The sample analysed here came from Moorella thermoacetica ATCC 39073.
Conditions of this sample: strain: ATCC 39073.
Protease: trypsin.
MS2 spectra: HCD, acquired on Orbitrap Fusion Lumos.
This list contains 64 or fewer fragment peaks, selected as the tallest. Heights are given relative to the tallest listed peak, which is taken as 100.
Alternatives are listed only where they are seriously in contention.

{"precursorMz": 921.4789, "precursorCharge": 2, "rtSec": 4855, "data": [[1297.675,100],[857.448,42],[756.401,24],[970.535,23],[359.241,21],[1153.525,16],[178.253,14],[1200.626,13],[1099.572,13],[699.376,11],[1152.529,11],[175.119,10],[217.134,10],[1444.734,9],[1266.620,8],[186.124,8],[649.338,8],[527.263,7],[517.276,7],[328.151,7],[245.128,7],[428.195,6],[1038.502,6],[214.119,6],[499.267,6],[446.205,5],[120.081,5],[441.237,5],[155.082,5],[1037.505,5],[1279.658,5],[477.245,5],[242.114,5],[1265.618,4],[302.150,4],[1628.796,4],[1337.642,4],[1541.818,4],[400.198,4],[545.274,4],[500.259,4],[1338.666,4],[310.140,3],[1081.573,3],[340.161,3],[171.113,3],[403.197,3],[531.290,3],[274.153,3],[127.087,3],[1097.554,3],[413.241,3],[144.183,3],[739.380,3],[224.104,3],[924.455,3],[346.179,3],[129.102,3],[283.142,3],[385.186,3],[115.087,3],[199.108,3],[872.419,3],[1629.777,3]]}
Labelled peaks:
120.081,imm. F
127.087,int GP-CO
129.102,a2
155.082,int GP
171.113,int PT-CO
175.119,y1
199.108,int PT
217.134,int PF-CO
224.104,int SGP-H2O
242.114,int SGP
245.128,int PF
283.142,b4-H2O
302.150,int GPF
310.140,int PTE-H2O
328.151,int PTE
346.179,int FPT
359.241,y3
441.237,int PTEI
517.276,a6
527.263,b6-H2O
531.290,y5
545.274,b6
649.338,y13^2
699.376,y7
739.380,y8-NH3
756.401,y8
857.448,y9
872.419,b9
970.535,y10
1081.573,y11-H2O
1099.572,y11
1200.626,y12
1279.658,y13-H2O
1297.675,y13
1444.734,y14
Best candidate: VGSGPFPTEITGPAGDALR
Assignment confidence: 99%
Lower-ranked matches: none close
Mods: none
Monoisotopic mass: 1840.9319 Da
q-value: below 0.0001
Measured neutral mass: 1840.943 Da
Order not fixed by the main ion series: V1-P5, P13-A14, G15-D16, A17-L18